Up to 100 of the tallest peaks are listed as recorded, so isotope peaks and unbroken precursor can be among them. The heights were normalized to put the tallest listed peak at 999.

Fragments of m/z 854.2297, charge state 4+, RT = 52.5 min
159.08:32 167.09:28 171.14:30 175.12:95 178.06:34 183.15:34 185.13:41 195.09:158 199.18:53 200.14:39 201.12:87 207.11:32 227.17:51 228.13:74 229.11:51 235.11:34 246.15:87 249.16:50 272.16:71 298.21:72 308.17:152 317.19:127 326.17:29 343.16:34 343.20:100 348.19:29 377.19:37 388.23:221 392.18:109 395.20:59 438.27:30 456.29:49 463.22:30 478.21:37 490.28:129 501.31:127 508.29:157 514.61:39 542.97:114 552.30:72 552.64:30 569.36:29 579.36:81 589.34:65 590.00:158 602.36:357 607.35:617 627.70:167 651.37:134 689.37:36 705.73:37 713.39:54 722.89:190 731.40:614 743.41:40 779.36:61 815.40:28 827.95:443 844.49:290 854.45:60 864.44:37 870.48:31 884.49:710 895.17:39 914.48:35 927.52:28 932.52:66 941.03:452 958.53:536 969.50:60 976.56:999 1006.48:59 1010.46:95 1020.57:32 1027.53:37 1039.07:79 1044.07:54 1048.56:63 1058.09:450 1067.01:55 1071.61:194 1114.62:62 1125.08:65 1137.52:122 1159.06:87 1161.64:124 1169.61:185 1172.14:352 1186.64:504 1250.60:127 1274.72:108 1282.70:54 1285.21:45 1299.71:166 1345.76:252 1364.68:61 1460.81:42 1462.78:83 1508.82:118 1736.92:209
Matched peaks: y1 175.12; y2 246.15; y3 317.19; y4 388.23; y5 501.31; y6 602.36; y7 731.40; y8 844.49; y9 958.53; y10 1071.61; y11 1186.64; y12 1299.71; y13 1462.78; b2 195.09; b3 308.17; b4 395.20; b5 508.29; b6 607.35; b9 932.52; b13²⁺ 722.89; b14³⁺ 514.61; b15²⁺ 827.95; b15³⁺ 552.30; b16²⁺ 884.49; b16³⁺ 590.00; b17²⁺ 941.03; b17³⁺ 627.70; b18²⁺ 976.56; b18³⁺ 651.37; b19²⁺ 1058.09; b19³⁺ 705.73; b20²⁺ 1114.62; b20³⁺ 743.41; b21²⁺ 1172.14; b24³⁺ 895.17; y7-H2O 713.39; y11-NH3 1169.61; y12-NH3 1282.70; b4-H2O 377.19; b5-H2O 490.28; b6-H2O 589.34; a2 167.09; a6 579.36; int(LA) 185.13; int(II-CO) 199.18; int(LN-CO) 200.14; int(LS) 201.12; int(AY-CO) 207.11; int(II) 227.17; int(LN) 228.13; int(AY) 235.11; int(ILA) 298.21; int(PID) 326.17; int(DLN) 343.16; int(LAY) 348.19; int(YID) 392.18; int(AYID) 463.22; b15³⁺ M+1 552.64
Best match: GHLSLVPIDMRPQPIILAYIDLNLETLAAAR
Confidence: confident
Calculated monoisotopic mass: 3412.8905 Da
Mass error: -0.2 ppm
Cleavages seen: 24 of 30
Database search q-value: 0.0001
Measured neutral mass: 3412.890 Da
Residues whose order the peaks leave open: G1-H2, P7-D9, M10-Q13

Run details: Taxon: Arabidopsis thaliana. The protein sample was treated with trypsin for digestion. The mass spectrometer used for acquisition was Q Exactive.